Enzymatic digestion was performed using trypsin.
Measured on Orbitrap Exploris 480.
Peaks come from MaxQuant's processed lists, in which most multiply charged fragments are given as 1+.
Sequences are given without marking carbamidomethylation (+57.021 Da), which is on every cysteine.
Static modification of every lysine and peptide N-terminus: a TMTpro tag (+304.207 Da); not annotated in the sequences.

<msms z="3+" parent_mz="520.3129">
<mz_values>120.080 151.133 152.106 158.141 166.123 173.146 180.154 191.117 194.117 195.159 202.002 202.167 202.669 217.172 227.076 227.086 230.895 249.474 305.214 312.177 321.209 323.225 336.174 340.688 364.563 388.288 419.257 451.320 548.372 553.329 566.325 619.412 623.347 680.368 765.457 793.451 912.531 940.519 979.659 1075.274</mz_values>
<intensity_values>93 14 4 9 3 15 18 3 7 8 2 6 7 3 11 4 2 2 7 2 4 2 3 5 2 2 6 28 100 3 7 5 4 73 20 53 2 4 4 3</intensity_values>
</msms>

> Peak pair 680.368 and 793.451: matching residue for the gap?
The match is leucine or isoleucine (L/I): gap 113.083, residue mass 113.084.

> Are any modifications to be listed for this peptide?
No modification to report.

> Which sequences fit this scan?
{"GGFGGLFAPK": 0.99}

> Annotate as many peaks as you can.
{"120.080": "immonium F", "305.214": "cleaved tag", "419.257": "b2", "451.320": "y1", "548.372": "y2", "566.325": "b3", "619.412": "y3", "623.347": "b4", "680.368": "b5", "765.457": "a6", "793.451": "b6", "912.531": "a7", "940.519": "b7"}

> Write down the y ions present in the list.
y1, y2 and y3.

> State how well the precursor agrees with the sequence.
Theory gives m/z 520.3128; the error is then +0.3 ppm.

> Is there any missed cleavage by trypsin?
Count: 0.

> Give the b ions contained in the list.
b2, b3, b4, b5, b6 and b7.